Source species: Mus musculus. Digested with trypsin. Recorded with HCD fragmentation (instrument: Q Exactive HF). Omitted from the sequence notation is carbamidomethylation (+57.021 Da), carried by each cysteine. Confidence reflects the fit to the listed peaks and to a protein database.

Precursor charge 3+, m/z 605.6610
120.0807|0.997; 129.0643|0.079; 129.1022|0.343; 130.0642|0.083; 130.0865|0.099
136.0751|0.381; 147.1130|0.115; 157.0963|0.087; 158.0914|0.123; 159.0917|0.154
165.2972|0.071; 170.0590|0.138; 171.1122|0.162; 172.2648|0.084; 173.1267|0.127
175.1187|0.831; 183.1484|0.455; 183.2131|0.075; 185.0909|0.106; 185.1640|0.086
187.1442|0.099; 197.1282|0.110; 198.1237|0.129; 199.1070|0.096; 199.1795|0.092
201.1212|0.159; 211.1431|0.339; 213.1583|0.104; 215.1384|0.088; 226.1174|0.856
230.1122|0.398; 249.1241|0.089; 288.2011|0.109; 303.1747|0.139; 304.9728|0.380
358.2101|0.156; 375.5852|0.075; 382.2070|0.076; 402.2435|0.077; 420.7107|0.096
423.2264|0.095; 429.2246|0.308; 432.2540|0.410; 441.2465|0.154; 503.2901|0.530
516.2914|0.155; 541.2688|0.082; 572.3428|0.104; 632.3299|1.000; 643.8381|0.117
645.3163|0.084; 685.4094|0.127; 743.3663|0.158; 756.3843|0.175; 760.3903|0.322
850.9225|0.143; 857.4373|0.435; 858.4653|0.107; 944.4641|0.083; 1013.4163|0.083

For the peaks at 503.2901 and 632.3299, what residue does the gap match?
Measured gap 129.0398 versus residue mass 129.0426: a match to glutamate (E).

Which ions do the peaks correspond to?
175.1187 [y1+ +R], 288.2011 [y2+ +I], 432.2540 [y4+ +GS], 503.2901 [y5+ +A], 632.3299 [y6+ +E], 760.3903 [y7+ +Q], 857.4373 [y8+ +P], 429.2246 [y8++], 158.0914 [y1-NH3+], 358.2101 [y3-NH3+], 743.3663 [y7-NH3+], 420.7107 [y8-NH3++], 129.0643 [int(AG)], 157.0963 [int(SP-CO)], 173.1267 [int(LS-CO)], 183.1484 [int(PI-CO)], 185.0909 [int(SP)], 187.1442 [int(TL-CO)], 197.1282 [int(TL-H2O)], 198.1237 [int(PQ-CO)], 201.1212 [int(LS)], 211.1431 [int(PI)], 215.1384 [int(TL)], 226.1174 [int(PQ)], 249.1241 [int(FT)], 572.3428 [int(PIFTL)], 120.0807 [imm. F], 159.0917 [imm. W]

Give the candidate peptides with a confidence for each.
- WPIFTLLSPQEAGSIR, probability 99%

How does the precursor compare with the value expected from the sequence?
Calculated m/z: 605.6648; error: -6.3 ppm.

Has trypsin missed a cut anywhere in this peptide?
Count: 0.